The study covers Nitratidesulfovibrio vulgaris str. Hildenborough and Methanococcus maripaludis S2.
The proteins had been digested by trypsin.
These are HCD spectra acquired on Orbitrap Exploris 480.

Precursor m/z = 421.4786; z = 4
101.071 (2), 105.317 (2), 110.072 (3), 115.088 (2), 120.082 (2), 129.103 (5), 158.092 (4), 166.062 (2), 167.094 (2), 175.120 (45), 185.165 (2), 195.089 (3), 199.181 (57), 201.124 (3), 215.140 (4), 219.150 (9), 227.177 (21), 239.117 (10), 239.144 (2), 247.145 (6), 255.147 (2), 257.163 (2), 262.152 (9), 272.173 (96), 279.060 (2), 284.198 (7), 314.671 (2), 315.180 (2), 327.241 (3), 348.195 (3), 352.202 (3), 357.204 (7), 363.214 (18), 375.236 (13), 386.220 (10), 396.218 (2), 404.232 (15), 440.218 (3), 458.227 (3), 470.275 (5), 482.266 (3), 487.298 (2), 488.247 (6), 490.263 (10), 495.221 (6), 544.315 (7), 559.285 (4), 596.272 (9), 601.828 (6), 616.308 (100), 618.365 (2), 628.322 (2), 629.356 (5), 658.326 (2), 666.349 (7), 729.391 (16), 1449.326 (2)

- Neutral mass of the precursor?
  The expression (m/z − 1.00728) × 4 evaluates to 1681.885 Da.

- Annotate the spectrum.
  110.072: imm(H)
158.092: y1-NH3
175.120: y1
239.117: b2
262.152: y2
352.202: b3
363.214: y9^3
375.236: y3
396.218: y13^4
458.227: VDKD internal
470.275: DVRV internal
482.266: y12^3
490.263: y4
495.221: HLED internal
544.315: y9^2
596.272: b5
601.828: y10^2
618.365: y5
666.349: y11^2

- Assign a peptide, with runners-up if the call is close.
  THLEDVRVDKDLSR [99%]
Looks chimeric with: LLGATDPR [z=2] - b2 227.177, y2 272.173, b3 284.198, y4 488.247, y5 559.285, y6 616.308, y7 729.391